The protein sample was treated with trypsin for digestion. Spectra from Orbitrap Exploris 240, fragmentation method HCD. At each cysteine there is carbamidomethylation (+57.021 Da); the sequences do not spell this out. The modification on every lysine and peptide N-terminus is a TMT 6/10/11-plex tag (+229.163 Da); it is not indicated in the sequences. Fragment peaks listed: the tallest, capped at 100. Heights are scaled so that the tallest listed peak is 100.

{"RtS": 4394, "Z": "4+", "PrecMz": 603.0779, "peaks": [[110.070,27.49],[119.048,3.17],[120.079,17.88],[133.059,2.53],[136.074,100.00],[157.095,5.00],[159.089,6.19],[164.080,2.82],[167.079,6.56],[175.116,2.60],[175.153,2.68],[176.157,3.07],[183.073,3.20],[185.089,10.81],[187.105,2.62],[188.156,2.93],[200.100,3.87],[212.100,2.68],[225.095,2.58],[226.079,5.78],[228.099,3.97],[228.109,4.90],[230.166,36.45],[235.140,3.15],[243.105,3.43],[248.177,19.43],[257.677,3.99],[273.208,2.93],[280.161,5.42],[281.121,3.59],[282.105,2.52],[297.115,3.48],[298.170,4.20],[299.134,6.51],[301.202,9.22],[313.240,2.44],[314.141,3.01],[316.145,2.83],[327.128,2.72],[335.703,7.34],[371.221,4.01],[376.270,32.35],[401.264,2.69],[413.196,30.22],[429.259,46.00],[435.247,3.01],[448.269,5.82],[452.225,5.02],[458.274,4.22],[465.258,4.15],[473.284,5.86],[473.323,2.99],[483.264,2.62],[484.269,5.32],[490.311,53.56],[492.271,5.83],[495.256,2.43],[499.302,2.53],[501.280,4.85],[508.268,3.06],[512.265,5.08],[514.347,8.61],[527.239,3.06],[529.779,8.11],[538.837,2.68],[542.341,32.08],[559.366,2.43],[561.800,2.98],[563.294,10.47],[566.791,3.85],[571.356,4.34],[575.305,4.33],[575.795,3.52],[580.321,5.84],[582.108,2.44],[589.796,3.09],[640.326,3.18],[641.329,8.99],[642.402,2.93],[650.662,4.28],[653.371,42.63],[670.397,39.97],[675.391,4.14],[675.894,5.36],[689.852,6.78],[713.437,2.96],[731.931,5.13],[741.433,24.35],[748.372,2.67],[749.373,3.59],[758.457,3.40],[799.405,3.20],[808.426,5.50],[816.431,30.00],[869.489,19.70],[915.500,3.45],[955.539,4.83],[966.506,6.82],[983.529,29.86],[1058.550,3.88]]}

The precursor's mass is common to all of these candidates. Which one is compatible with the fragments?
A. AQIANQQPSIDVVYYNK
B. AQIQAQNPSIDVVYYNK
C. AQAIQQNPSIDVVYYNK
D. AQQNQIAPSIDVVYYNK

AQIQAQNPSIDVVYYNK, option B. Matched b and y ions stand at 9 for A, 12 for B, 10 for C and 8 for D.

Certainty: 99%
Fragment ions:
  136.074 immonium Y
  157.095 int(PS-28)
  167.079 int(PS-18)
  185.089 int(PS)
  200.100 int(QA)
  212.100 int(NP)
  230.166 intact tag
  243.105 int(QN)
  273.208 a(1)
  280.161 int(PSI-18)
  298.170 int(PSI)
  299.134 int(YY-28)
  301.202 b(1)
  314.141 int(AQN)
  316.145 int(SID)
  327.128 int(YY)
  376.270 y(1)
  401.264 a(2)
  413.196 int(PSID)
  429.259 b(2)
  473.284 y(2)-17
  490.311 y(2)
  512.265 int(PSIDV)
  514.347 a(3)
  542.341 b(3)
  642.402 a(4)
  653.371 y(3)
  670.397 b(4)
  713.437 a(5)
  741.433 b(5)
  799.405 y(4)-17
  816.431 y(4)
  869.489 b(6)
  915.500 y(5)
  955.539 a(7)
  966.506 b(7)-17
  983.529 b(7)